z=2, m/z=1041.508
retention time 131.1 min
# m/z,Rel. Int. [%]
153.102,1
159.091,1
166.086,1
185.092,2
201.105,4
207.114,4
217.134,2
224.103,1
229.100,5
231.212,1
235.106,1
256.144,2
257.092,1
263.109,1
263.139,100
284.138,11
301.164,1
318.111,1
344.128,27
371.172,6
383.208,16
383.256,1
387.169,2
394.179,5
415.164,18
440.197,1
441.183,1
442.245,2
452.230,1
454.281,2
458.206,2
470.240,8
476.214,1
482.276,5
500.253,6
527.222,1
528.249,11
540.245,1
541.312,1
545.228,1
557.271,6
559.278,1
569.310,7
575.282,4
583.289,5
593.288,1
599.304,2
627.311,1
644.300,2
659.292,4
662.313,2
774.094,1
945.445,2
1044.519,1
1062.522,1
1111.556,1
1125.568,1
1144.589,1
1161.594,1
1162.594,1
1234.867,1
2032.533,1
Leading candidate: SFGTTVSPWVVPMDALMPF - very likely, 90%
Monoisotopic mass: 2081.0002 Da | Matched intensity: 79% | From protein: Fumarylacetoacetase (FAH, P16930) | Position in protein: 254-272 | Protein's organism: Homo sapiens | Observed mass: 2081.001 Da | Specificity: one end was not made by the enzyme | Stretches of unproven order: S1-F2, G3-V6, S7-V10, P12-L16
Assignments:
- y2, 263.139
- int. PMD, 344.128
- int. PMDA, 415.164
- int. PWV, 383.208
- int. PW, 284.138
- int. PMDAL, 528.249
- int. VSPW, 470.240
- int. SPW, 371.172
- int. PM, 229.100
- int. PWVV, 482.276
- y3, 394.179
- int. PMDALM, 659.292
- b6-H2O, 575.282
- a2, 207.114
- int. PM-CO, 201.105
- b7-H2O, 662.313
- b9-H2O, 945.445
- int. PW-CO, 256.144
- int. SP, 185.092
- b10, 1062.522
- b5-H2O, 476.214
- y1, 166.086
- imm(W), 159.091
- b10-H2O, 1044.519
- b2, 235.106
- b11+i, 1162.594
- b11, 1161.594
- b6, 593.288
- int. MDA, 318.111

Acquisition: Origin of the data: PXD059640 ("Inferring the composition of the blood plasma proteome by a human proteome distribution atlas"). The analysed material came from Homo sapiens. Proteins were subjected to digestion with trypsin. Fragment spectra were generated by HCD and measured on Q Exactive.